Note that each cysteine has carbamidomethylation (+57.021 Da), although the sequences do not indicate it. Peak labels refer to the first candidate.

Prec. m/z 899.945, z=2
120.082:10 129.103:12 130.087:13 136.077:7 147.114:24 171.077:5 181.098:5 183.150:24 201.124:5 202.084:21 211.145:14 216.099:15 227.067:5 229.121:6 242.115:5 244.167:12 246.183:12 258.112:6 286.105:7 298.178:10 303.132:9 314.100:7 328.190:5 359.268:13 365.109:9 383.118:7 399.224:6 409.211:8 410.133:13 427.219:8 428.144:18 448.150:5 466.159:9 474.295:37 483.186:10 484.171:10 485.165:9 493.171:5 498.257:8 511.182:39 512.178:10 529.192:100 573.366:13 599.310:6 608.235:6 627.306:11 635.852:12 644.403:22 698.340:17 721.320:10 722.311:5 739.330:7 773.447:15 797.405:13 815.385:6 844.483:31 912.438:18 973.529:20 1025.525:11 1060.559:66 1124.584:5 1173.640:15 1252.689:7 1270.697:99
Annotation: 147.114: y1, 246.183: y2, 359.268: y3, 474.295: y4, 573.366: y5, 644.403: y6, 773.447: y7, 844.483: y8, 973.529: y9, 1060.559: y10, 1173.640: y11, 1270.697: y12, 635.852: y12²⁺, 227.067: b2, 314.100: b3, 428.144: b4, 529.192: b5, 739.330: b7, 129.103: y1-H2O, 130.087: y1-NH3, 1252.689: y12-H2O, 410.133: b4-H2O, 511.182: b5-H2O, 608.235: b6-H2O, 721.320: b7-H2O, 722.311: b7-NH3, 286.105: a3, 183.150: internal-PL-CO, 201.124: internal-LS, 202.084: internal-SN, 211.145: internal-PL, 216.099: internal-NT, 229.121: internal-DL, 298.178: internal-PLS, 303.132: internal-SNT, 328.190: internal-VDL, 399.224: internal-TPLS, 427.219: internal-PLSE, 498.257: internal-PLSEA, 627.306: internal-PLSEAE
Possible peptides:
  [-17.0265]-QDSNTPLSEAEAVDLVK (confidence 99%)
Elemental formula: C76H123N19O31
Theoretical neutral mass: 1797.8632 Da
Matched intensity: 79%
Bond coverage: 15 of 16
Protein match: Proteasome subunit beta type-1 (PBF1, P42742)
Protein positions: 170-186

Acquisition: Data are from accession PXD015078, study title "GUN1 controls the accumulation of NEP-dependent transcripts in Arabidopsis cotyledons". Sample species: Arabidopsis thaliana. Sample details: strain: Col-0; genotype: wild type; material: seedlings (cotyledons); treatment: lincomycin; time: 6 days after sowing; extract: soluble protein fraction. Digestion protease: trypsin. The experiment used Q Exactive as its mass spectrometer.